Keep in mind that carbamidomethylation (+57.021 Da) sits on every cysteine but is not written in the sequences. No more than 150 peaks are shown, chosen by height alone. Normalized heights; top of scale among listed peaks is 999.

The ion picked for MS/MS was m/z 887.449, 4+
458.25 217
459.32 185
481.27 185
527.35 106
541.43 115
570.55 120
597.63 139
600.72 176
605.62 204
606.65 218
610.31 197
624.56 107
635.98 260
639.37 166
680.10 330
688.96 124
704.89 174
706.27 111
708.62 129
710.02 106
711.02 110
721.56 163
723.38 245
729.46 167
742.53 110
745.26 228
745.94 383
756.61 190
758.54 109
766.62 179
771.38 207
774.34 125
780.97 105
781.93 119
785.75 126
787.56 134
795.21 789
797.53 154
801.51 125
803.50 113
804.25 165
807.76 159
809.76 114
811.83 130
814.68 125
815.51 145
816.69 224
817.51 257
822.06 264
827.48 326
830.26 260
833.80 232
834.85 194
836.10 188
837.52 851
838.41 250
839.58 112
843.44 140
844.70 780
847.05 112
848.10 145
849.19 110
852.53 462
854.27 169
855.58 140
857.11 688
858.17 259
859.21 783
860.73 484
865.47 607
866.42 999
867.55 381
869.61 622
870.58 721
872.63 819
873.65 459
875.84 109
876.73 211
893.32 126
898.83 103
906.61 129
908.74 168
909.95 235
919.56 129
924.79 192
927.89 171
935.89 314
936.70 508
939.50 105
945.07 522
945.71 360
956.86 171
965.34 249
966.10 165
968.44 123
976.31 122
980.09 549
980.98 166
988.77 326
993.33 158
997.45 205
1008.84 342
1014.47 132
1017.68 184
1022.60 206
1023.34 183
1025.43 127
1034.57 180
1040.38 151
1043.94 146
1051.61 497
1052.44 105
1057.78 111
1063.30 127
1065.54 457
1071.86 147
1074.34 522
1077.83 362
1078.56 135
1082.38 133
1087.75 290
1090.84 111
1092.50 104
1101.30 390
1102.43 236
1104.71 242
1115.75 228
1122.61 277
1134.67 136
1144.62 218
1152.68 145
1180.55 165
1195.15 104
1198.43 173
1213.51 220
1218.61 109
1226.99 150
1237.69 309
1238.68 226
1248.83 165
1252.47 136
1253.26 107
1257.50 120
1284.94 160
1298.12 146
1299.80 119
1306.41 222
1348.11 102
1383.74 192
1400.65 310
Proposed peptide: VTADSGIHARPATVLVQTASK[+43.0058]YDADVNLEYNGK (prob. 90%)
Mods: carbamylation on K21 | Chemical formula: C153H244N44O53 | Explained intensity: 23% | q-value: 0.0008 | Neutral mass: 3545.767 Da | Stretches of unproven order: V1-A9, R10-V16, T18-A19, Y30-K33
Marked peaks: y7+ 837.52; b16++ 795.21; b17++ 859.21; b19++ 945.07; b21++ 1074.34; y8+ 936.70; y9+ 1051.61; b9+ 852.53; b20++ 988.77; y12+ 1400.65; y11+ 1237.69; y10+ 1122.61; y7+ M+1 838.41; y6+ 723.38; y11+ M+1 1238.68; b25++ 1306.41; y5+ 610.31; y12-NH3+ or y25++ 1383.74; y4+ 481.27; y9-NH3+ 1034.57; b24++ 1248.83; y8-NH3+ 919.56; y9+ M+1 1052.44

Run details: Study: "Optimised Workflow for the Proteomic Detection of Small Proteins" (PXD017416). Origin (species): Bacillus subtilis subsp. subtilis str. 168. Recorded for this sample: strain: 168 trp+; material: cells; extract: Lys-C digest; method: LTQ Orbitrap Elite, CID. The spectra were recorded with CID fragmentation. Fragment tolerance: 0.5 m/z.